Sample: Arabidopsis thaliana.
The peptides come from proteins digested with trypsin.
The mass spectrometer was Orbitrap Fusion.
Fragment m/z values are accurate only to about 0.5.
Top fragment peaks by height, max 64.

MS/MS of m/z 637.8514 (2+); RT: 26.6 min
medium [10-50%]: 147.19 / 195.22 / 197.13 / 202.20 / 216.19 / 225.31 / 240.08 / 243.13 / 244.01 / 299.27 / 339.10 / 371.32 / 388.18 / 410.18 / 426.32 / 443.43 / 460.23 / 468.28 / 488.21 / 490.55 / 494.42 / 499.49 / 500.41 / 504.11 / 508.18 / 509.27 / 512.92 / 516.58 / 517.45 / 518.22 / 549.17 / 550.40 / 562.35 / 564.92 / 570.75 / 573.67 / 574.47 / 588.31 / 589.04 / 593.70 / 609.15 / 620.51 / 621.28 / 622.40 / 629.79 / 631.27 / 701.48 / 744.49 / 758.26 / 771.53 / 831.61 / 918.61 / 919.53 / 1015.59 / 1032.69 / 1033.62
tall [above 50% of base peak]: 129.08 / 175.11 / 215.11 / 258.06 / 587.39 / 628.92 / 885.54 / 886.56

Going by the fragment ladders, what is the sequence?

The 2+ precursor ion, m/z 637.8514, has neutral mass 1273.688 Da.

y series read C-terminus first; origin at water plus a proton (19.018):
y1 147.19: +128.17 = K/Q
y3 388.18: +240.99 = a gap consistent with K/Q + L/I
y4 516.58: +128.40 = K/Q
y5 631.27: +114.69 = D
y6 744.49: +113.22 = L/I
y7 831.61: +87.12 = S
y8 918.61: +87.00 = S
y9 1032.69: +114.08 = N
Delta mass, final y ion to intact peptide (MH+): 242.01 = a gap consistent with E + L/I, or K/Q + N

Putting the steps together: <gap 242.01>NSSLD(K/Q)<gap 240.99>(K/Q). This is not a full sequence. Any L could be I.

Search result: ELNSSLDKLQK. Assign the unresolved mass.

EL accounts for the 242.01 gap (calc. 242.127).
LQ accounts for the 240.99 gap (calc. 241.143).
Calculated mass 1273.688 Da; observed 1273.688 Da.

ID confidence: high
Fragment ions:
| m/z | ion |
|---|---|
| 147.19 | y1 +K |
| 388.18 | y3 +LQ |
| 516.58 | y4 +K |
| 631.27 | y5 +D |
| 744.49 | y6 +L |
| 831.61 | y7 +S |
| 918.61 | y8 +S |
| 1032.69 | y9 +N |
| 573.67 | y10^2+ +L |
| 243.13 | b2 +EL |
| 129.08 | y1-H2O |
| 371.32 | y3-NH3 |
| 499.49 | y4-NH3 |
| 1015.59 | y9-NH3 |
| 225.31 | b2-H2O |
| 339.10 | b3-H2O |
| 426.32 | b4-H2O |
| 215.11 | a2 |
| 628.92 | prec-H2O^2+ |